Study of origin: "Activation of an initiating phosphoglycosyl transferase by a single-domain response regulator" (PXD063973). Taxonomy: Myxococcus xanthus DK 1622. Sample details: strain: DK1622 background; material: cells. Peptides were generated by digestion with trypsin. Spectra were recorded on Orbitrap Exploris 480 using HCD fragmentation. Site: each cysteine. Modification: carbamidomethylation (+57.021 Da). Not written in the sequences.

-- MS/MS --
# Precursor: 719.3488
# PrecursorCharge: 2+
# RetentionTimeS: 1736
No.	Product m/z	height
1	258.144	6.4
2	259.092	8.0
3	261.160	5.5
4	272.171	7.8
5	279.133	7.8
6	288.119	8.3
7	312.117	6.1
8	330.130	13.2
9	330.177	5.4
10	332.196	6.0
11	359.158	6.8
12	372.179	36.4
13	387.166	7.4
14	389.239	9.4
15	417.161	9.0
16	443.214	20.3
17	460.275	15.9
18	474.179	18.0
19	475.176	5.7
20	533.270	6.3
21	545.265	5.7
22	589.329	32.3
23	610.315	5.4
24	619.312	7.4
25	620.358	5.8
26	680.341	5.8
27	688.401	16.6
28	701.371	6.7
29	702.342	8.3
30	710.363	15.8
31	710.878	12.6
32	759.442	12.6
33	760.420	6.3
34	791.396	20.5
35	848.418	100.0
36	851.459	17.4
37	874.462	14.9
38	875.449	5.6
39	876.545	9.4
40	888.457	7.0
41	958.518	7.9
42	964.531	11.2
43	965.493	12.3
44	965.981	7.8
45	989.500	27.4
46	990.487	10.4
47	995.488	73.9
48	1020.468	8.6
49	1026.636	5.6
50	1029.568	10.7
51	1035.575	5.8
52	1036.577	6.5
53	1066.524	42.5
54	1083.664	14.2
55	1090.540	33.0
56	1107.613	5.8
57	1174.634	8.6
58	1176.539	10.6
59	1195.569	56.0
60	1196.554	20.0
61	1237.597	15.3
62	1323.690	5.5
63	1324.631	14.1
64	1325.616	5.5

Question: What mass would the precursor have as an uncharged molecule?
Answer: Multiplying (m/z − 1.00728) by 2 gives a neutral mass of 1436.683 Da.

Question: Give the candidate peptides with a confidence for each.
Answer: LEEAFGAMEALEK
Conf.: confident, 99%
Other possibilities: none close

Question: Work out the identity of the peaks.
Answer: 848.418 (y8+) | 995.488 (y9+) | 1195.569 (y11+) | 1066.524 (y10+) | 372.179 (b3+) | 791.396 (y7+) | 443.214 (b4+) | 460.275 (y4+) | 330.130 (int(EEA)) | 389.239 (y3+) | 702.342 (y6-H2O+) | 259.092 (int(EE)) | 258.144 (y2-H2O+) | 312.117 (int(EEA-H2O))
Probably mixed in: LSFTDDAVTELAR (2+, m/z 719.37): 589.329 (y5+) | 688.401 (y6+) | 874.462 (y8+) | 1090.540 (y10+) | 1324.631 (y12+)